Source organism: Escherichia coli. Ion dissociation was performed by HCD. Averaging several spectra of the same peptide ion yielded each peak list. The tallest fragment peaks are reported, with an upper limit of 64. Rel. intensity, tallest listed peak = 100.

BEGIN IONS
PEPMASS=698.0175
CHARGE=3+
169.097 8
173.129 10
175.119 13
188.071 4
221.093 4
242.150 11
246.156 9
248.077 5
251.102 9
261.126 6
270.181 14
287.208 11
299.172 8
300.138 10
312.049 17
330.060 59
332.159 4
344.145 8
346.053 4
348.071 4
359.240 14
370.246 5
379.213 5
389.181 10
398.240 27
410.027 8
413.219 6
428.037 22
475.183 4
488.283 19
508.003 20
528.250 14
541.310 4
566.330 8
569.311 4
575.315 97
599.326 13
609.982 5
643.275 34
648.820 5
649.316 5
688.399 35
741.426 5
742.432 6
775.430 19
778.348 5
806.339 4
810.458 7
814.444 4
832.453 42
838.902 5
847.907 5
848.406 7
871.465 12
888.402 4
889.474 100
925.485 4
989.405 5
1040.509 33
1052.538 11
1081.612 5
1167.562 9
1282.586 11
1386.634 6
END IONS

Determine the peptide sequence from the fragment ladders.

A neutral mass of 2091.031 Da follows from the precursor at m/z 698.0175 with charge 3+.

With water plus a proton (19.018) as the starting point, the y ladder from the C-terminus reads:
y1 175.119: +156.101 = R
y2 246.156: +71.037 = A
y3 359.240: +113.084 = L/I
y4 488.283: +129.043 = E
y5 575.315: +87.032 = S
y6 688.399: +113.084 = L/I
y7 775.430: +87.031 = S
y8 832.453: +57.023 = G
y9 889.474: +57.021 = G
y10 1052.538: +163.064 = Y
y11 1167.562: +115.024 = D
y12 1282.586: +115.024 = D
From the final y ion to the full peptide (MH+): 809.45 = a gap of unknown composition

b series, read from the N-terminus, beginning at a proton (1.007):
b ion 270.181: +269.174 = a gap that may be L/I + R (this step gives no order)
b ion 398.240: +128.059 = Q
b ion 566.330: +168.090 = a gap that may be A + P (this step gives no order)
b ion 810.458: +244.128 = a gap that may be F + P, or L/I + M (this step gives no order)
b ion 925.485: +115.027 = D
b ion 1040.509: +115.024 = D

Putting the steps together: [269.174]Q[168.090][244.128]DDYGGSLSELAR. This is not a full sequence. Any L could be I.

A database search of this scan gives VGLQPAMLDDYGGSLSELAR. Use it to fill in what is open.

269.174 = VGL (calculated 269.174)
168.090 = PA (calculated 168.090)
244.128 = ML (calculated 244.125)
Peptide mass: 2091.031 Da (calculated).

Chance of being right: 0.99
Peak labels:
- 169.097: internal PA
- 175.119: y1+
- 221.093: internal YG
- 242.150: internal LQ
- 246.156: y2+
- 270.181: b3+
- 299.172: internal GLQ
- 300.138: internal PAM
- 344.145: internal LDD
- 359.240: y3+
- 370.246: a4+
- 379.213: y7-H2O++
- 398.240: b4+
- 413.219: internal PAML
- 475.183: internal MLDD
- 488.283: y4+
- 528.250: internal PAMLD
- 566.330: b6+
- 575.315: y5+
- 643.275: internal PAMLDD
- 688.399: y6+
- 775.430: y7+
- 810.458: b8+
- 814.444: y8-H2O+
- 832.453: y8+
- 838.902: y16-H2O++
- 847.907: y16++
- 848.406: y16++ isotope
- 871.465: y9-H2O+
- 889.474: y9+
- 925.485: b9+
- 1040.509: b10+
- 1052.538: y10+
- 1167.562: y11+
- 1282.586: y12+
- 1386.634: b14-H2O+